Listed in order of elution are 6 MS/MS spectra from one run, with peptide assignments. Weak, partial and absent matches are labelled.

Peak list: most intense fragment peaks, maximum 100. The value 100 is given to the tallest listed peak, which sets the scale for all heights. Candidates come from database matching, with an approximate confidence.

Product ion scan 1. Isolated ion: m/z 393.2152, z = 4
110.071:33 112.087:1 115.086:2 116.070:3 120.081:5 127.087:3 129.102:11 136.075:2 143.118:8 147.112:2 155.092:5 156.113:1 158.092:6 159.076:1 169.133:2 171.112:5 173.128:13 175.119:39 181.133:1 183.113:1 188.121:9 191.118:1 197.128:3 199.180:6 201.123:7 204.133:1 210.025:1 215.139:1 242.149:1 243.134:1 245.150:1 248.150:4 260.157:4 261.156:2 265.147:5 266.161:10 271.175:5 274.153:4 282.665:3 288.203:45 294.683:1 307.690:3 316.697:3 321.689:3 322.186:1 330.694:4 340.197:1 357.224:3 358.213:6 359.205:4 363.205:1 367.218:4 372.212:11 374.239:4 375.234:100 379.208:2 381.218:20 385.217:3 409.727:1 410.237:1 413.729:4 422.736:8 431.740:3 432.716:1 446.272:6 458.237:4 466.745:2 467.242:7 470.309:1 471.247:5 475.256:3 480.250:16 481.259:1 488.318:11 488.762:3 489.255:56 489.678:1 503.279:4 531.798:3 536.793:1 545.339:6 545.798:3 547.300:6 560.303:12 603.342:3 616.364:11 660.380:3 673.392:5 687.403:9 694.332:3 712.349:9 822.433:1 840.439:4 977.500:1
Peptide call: HKPTMLTTD(+57.02)LSLR
Est. probability: 0.25
Could also be: HKPTM(+57.02)LTTDLSLR (0.25); (+57.02)-HKPTMLTTDLSLR (0.15)
Identified fragments for the leading candidate:
175.119	y1
288.203	y2
375.234	y3
188.121	y3++
488.318	y4
266.161	b2
158.092	y1-NH3
271.175	y2-NH3
357.224	y3-H2O
470.309	y4-H2O
248.150	b2-H2O
173.128	internal LS-CO
183.113	internal LS-H2O
197.128	internal LT-H2O
201.123	internal LS
215.139	internal LT
110.071	H immonium
112.087	R-NH3 immonium

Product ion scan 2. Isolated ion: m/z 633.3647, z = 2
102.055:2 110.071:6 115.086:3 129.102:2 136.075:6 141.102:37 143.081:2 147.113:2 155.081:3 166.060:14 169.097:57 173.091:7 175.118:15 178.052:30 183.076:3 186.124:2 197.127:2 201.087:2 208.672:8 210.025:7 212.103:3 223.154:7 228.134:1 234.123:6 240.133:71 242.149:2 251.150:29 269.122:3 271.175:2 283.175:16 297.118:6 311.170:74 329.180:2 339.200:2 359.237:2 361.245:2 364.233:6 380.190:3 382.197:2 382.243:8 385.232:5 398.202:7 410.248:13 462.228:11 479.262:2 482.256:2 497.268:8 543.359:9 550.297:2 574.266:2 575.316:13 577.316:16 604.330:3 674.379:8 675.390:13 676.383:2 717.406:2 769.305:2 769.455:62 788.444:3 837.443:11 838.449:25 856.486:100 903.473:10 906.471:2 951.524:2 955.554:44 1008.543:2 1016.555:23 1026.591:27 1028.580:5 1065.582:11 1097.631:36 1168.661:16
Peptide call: PAAAVSPELAALR
Est. probability: 0.99
Identified fragments:
175.118	y1
359.237	y3
543.359	y5
769.455	y7
385.232	y7++
856.486	y8
955.554	y9
1026.591	y10
1097.631	y11
1168.661	y12
169.097	b2
240.133	b3
311.170	b4
497.268	b6
271.175	y2-NH3
479.262	b6-H2O
141.102	a2
283.175	a4
115.086	internal AA-CO
143.081	internal AA
242.149	internal AAV
329.180	internal AAVS
482.256	internal PELAA
102.055	E immonium

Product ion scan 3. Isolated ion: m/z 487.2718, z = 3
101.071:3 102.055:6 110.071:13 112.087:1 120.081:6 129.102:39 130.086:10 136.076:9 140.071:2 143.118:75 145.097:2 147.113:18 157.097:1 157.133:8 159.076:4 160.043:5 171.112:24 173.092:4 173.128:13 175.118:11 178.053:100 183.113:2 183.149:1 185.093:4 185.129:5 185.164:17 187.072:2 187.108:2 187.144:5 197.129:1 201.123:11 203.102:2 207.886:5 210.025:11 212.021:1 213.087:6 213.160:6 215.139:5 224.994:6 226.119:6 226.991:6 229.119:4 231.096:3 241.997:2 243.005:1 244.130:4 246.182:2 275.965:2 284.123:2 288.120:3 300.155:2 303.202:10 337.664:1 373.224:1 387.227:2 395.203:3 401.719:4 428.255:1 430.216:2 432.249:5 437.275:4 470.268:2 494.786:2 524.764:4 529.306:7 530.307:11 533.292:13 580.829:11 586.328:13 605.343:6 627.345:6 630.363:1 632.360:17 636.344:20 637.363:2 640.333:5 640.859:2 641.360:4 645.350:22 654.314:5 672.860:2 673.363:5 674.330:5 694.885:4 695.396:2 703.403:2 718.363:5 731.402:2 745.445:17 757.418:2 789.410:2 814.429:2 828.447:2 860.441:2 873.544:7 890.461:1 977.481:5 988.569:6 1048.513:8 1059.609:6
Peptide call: AVETADKLVTEGVK
Est. probability: 0.99
Identified fragments:
147.113	y1
246.182	y2
303.202	y3
432.249	y4
533.292	y5
632.360	y6
745.445	y7
373.224	y7++
873.544	y8
437.275	y8++
988.569	y9
494.786	y9++
1059.609	y10
530.307	y10++
580.829	y11++
645.350	y12++
694.885	y13++
171.112	b2
300.155	b3
828.447	b8
129.102	y1-H2O
130.086	y1-NH3
636.344	y12-H2O++
143.118	a2
288.120	internal TAD
102.055	E immonium

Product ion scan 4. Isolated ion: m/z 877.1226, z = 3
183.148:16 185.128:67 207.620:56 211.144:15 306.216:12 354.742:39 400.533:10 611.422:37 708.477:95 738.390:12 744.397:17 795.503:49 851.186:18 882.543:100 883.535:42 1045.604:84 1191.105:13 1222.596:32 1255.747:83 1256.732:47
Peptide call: AIADSM(+15.99)YAEFKEPLYSSPPLLLR isolated at M+2
Est. probability: 0.90
Identified fragments:
611.422	y5
306.216	y5++
708.477	y6
354.742	y6++
795.503	y7
882.543	y8
1045.604	y9
1255.747	y11
185.128	b2
183.148	internal PL-CO
211.144	internal PL

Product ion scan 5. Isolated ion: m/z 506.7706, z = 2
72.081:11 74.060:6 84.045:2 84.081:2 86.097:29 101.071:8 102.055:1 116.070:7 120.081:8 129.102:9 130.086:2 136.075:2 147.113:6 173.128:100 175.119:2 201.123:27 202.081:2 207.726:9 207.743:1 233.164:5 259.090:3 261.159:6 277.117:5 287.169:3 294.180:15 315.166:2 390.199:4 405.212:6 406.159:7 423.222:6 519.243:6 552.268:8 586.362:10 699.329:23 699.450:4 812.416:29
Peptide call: TVIFEEFK
Est. probability: 0.99
Identified fragments:
147.113	y1
294.180	y2
423.222	y3
552.268	y4
699.329	y5
812.416	y6
201.123	b2
129.102	y1-H2O
130.086	y1-NH3
405.212	y3-H2O
74.060	a1
173.128	a2
233.164	internal IF-CO
259.090	internal EE
261.159	internal IF
277.117	internal FE
390.199	internal IFE
406.159	internal FEE
519.243	internal IFEE
72.081	V immonium
84.045	E-H2O immonium
84.081	K-NH3 immonium
86.097	L/I immonium
102.055	E immonium
120.081	F immonium

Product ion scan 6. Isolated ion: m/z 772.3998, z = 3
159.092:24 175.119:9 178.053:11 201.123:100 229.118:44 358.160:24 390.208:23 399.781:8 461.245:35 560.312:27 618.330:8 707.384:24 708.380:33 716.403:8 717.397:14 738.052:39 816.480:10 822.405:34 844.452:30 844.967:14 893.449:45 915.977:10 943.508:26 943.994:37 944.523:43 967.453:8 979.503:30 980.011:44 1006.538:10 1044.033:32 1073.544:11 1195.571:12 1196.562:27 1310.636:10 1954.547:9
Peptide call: DIEAGAQ(+0.98)RPAADLLADFVASAGR
Est. probability: 0.50
Could also be: DIEAGAQRPAADLLADFVASAGR isolated at M+1 (0.40)
Identified fragments for the leading candidate:
175.119	y1
390.208	y4
461.245	y5
560.312	y6
707.384	y7
822.405	y8
893.449	y9
1006.538	y10
943.994	y19++
979.503	y20++
1044.033	y21++
229.118	b2
358.160	b3
1196.562	b12
201.123	a2
980.011	y20++ iso1

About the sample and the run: The sample material stems from Amycolatopsis mediterranei S699. Digestion enzyme: trypsin. Source instrument: Q Exactive.